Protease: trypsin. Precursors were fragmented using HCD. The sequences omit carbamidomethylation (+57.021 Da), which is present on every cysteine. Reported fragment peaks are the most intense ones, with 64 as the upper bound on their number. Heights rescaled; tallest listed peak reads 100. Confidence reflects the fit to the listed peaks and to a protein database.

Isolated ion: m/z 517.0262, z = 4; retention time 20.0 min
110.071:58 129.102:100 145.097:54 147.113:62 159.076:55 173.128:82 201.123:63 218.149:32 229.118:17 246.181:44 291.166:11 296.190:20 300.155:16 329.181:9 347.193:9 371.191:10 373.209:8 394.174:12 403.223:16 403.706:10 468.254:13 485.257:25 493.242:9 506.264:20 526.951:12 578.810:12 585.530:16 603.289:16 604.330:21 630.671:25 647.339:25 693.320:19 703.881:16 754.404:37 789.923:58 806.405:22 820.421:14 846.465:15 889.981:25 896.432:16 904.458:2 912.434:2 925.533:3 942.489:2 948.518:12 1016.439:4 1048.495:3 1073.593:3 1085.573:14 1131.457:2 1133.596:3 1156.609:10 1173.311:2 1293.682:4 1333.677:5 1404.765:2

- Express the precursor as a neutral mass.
  Neutral mass = 4 × (m/z − 1.00728) = 2064.076 Da.

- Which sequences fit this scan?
  TGQSLATLHAHKNTVMEVK
Confidence: 99%

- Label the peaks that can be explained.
  110.071 [imm. H], 129.102 [y1-H2O], 147.113 [y1], 159.076 [b2], 173.128 [int(SL-CO)], 201.123 [int(SL)], 229.118 [int(EV)], 246.181 [y2], 329.181 [int(QSL)], 373.209 [int(SLAT)], 506.264 [y4], 526.951 [y14+++], 578.810 [y10++], 647.339 [y11++], 703.881 [y12++], 754.404 [y13++], 789.923 [y14++], 820.421 [y7], 846.465 [y15++], 889.981 [y16++], 948.518 [y8], 1085.573 [y9], 1156.609 [y10], 1293.682 [y11]

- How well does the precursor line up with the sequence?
  The m/z should be 517.0269 in theory, so the error is -1.4 ppm.